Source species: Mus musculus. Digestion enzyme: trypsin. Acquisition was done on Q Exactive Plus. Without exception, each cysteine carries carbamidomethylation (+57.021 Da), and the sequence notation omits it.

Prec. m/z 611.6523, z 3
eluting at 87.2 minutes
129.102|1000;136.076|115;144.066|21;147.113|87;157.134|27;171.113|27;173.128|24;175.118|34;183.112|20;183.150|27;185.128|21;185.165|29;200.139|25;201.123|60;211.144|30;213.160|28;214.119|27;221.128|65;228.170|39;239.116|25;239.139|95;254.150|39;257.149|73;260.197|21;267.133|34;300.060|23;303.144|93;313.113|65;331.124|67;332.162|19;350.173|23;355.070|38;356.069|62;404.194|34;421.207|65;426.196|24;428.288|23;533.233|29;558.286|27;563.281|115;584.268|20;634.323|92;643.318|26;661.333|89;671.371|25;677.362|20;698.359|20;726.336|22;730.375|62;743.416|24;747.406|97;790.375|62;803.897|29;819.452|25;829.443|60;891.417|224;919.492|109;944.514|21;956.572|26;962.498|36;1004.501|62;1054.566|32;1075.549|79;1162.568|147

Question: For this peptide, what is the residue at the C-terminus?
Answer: That is phenylalanine (F).

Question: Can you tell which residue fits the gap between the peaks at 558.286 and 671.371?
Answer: A difference of 113.085 is observed; it matches leucine or isoleucine (L/I), residue mass 113.084.

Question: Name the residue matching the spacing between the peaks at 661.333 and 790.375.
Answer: Gap 129.042: glutamate (E), residue mass 129.043.

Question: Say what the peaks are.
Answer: y(2) +HF (303.144), y(3) +T (404.194), y(4) +E (533.233), y(5) +K (661.333), y(6) +E (790.375), y(7) +T (891.417), y(8) +I (1004.501), y(9) +A (1075.549), y(10) +S (1162.568), b(2) +VK (228.170), b(6) (558.286), b(7) +I (671.371), b(9) +SA (829.443), y(5)-H2O (643.318), b(2)-NH3 (211.144), internal GDGT (331.124)

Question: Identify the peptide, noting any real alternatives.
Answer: VKGDGTISAITEKETHF
How sure: 0.99